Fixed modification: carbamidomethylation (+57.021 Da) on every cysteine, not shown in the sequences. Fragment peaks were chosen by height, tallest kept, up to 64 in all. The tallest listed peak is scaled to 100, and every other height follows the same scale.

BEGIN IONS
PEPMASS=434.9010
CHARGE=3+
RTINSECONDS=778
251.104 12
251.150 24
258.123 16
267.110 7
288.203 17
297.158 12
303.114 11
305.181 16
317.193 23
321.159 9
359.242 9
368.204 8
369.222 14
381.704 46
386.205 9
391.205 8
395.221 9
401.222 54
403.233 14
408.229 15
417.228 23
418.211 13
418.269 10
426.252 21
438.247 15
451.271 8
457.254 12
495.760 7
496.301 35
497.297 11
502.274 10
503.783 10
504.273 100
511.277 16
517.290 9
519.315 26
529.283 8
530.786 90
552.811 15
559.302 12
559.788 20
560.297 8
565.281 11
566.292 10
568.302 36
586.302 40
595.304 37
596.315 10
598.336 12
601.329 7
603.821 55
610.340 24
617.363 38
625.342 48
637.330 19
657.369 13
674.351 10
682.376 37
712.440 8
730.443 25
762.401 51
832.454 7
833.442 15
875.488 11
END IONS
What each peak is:
m/z 359.242: y3 +IAR
m/z 496.301: y4 +H
m/z 625.342: y5 +E
m/z 762.401: y6 +H
m/z 381.704: y6^2
m/z 875.488: y7 +L
m/z 438.247: y7^2
m/z 502.274: y9^2 +GA
m/z 530.786: y10^2 +G
m/z 595.304: y11^2 +E
m/z 529.283: b10^2
m/z 586.302: y11-H2O^2
Sequence: LEGGALHEHIAR [0.99]
Matched intensity: 30%
Bonds covered: 9 of 11
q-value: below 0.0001
Neutral mass: 1301.681 Da
Residues whose order the peaks leave open: G4-A5, A11-R12

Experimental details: Sample source (organism): Myxococcus xanthus. The protease here was trypsin. For these measurements the instrument was Orbitrap Exploris 480 and fragmentation was done by HCD.